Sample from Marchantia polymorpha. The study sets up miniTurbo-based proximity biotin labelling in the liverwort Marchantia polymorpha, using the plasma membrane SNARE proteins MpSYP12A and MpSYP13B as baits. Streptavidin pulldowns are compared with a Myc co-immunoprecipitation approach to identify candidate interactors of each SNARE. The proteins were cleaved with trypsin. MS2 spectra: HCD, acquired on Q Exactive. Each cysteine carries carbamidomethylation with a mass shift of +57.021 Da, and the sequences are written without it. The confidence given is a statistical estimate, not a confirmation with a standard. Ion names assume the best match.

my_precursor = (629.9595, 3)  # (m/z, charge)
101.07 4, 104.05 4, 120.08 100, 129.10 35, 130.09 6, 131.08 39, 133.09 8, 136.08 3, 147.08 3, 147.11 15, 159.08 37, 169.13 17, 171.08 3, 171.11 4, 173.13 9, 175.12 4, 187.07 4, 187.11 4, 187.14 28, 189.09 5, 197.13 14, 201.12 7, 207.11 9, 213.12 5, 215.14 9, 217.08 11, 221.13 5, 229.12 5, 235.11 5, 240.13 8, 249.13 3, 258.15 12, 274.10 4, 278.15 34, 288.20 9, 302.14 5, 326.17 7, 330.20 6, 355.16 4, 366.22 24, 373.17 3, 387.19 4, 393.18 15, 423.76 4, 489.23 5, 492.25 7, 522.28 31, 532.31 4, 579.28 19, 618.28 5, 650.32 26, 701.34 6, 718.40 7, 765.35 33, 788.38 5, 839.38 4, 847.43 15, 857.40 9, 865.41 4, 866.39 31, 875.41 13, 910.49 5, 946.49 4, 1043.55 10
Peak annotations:
147.11 y1 +K
278.15 y2 +M
393.18 y3 +D
492.25 y4 +V
579.28 y5 +S
650.32 y6 +A
765.35 y7 +D
866.39 y8 +T
865.41 y16²⁺
159.08 b2 +SA
258.15 b3 +V
387.19 b4 +E
788.38 b8
875.41 b9 +S
129.10 y1-H2O
130.09 y1-NH3
240.13 b3-H2O
857.40 b9-H2O
131.08 a2
171.11 int AV
187.07 int DA
187.11 int SV
189.09 int TD-CO
201.12 int VE-CO
207.11 int SF-CO
217.08 int TD
221.13 int FT-CO
229.12 int VE
235.11 int SF
249.13 int FT
274.10 int DAS
302.14 int SVD
355.16 int EKD-H2O
373.17 int EKD
104.05 immonium M
120.08 immonium F
Assignment: SAVEKDASSFTDASVDMK
Estimated probability: 0.99
Other possibilities: none close
Elemental formula: C78H126N20O32S
Precursor mass error: -0.1 ppm
Explained intensity: 68%
Protein's organism: Marchantia polymorpha
Measured neutral mass: 1886.857 Da
Order taken from the database: S1-A2, K5-S8